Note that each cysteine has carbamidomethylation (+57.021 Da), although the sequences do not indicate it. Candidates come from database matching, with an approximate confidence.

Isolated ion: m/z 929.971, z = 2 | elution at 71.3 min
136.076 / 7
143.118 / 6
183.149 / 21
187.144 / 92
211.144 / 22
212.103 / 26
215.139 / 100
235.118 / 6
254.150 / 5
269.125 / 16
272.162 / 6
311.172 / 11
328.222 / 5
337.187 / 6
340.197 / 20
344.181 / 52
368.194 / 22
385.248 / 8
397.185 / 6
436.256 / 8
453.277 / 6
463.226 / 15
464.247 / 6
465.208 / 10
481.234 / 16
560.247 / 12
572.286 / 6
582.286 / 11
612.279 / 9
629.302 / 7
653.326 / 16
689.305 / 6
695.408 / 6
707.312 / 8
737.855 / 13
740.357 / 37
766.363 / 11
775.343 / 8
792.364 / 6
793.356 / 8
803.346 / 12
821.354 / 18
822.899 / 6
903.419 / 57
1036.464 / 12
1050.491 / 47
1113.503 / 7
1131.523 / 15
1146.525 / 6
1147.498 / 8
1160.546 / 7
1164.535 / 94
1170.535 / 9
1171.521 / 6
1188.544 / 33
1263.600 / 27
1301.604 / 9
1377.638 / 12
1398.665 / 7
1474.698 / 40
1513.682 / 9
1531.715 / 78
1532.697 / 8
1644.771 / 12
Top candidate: TLIGPNVNFYSATHPID
Probability: 99%
Calculated monoisotopic mass: 1857.9261 Da
Share of listed intensity explained: 75%
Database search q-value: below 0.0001
Source protein: Maltose/galactoside acetyltransferase domain-containing protein (SMACR_08658, A0A8S8ZKL0)
Organism: Sordaria macrospora
Residues the ladder does not order: T1-L2, P15-D17
Fragment annotation: [(136.076, "immonium Y"), (183.149, "int(PI-28)"), (187.144, "a2"), (211.144, "int(PI)"), (212.103, "int(PN)"), (215.139, "b2"), (235.118, "int(HP)"), (269.125, "int(GPN)"), (311.172, "int(PNV)"), (328.222, "b3"), (344.181, "y3"), (368.194, "int(GPNV)"), (385.248, "b4"), (397.185, "int(SATH)"), (463.226, "y4-18"), (481.234, "y4"), (572.286, "int(PNVNF)"), (582.286, "y5"), (653.326, "y6"), (695.408, "b7"), (737.855, "y13(2+)"), (740.357, "y7"), (766.363, "y14(2+)"), (822.899, "y15(2+)"), (903.419, "y8"), (1050.491, "y9"), (1146.525, "y10-18"), (1147.498, "y10-17"), (1164.535, "y10"), (1263.600, "y11"), (1377.638, "y12"), (1474.698, "y13"), (1531.715, "y14")]

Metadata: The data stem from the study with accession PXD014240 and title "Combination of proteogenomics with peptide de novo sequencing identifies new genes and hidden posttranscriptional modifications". Origin (species): Sordaria macrospora. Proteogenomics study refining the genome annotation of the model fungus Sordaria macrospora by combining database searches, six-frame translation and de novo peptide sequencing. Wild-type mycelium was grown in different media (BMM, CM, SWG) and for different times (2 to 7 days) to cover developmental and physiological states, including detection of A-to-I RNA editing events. Recorded for this sample: strain: R19027 (wild type); genotype: wild type; genome: PRJNA391581; material: mycelium; time: 7 days; medium: BMM liquid medium; method: trypsin digestion, pH 8. Protein digestion was performed with trypsin.